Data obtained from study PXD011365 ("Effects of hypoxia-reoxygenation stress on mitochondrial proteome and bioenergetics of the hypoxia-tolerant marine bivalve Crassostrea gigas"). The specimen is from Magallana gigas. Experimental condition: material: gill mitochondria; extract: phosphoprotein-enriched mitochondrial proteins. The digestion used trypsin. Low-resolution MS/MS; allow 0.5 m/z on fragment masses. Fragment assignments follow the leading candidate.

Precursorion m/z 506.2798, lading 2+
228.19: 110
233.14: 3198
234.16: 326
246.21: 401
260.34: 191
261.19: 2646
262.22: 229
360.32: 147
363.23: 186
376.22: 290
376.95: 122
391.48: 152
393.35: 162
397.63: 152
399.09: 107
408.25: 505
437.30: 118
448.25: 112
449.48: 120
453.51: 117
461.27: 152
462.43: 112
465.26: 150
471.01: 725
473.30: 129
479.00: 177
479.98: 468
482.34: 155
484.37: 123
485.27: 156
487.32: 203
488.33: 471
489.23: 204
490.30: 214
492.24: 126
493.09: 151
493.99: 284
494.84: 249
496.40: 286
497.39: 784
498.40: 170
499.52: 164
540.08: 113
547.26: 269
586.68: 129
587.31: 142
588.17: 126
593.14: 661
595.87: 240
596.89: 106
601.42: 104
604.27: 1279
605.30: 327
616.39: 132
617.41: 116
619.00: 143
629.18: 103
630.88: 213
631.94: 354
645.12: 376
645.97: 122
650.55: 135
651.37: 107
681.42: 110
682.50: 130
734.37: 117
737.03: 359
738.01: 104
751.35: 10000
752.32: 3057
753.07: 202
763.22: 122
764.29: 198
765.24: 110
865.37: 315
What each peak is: a2 at 233.14, b2 at 261.19, y7^2 at 376.22, b3 at 408.25, y4 at 490.30, precursor-H2O^2 at 497.39, y5 at 547.26, y6 at 604.27, y7 at 751.35, b8 at 865.37
Ranked matches:
#1 FIFGGTELK 0.70
#2 FIFGGTEIK 0.30
Mass alone cannot separate the I and L versions.
Precursor neutral mass: 1010.545 Da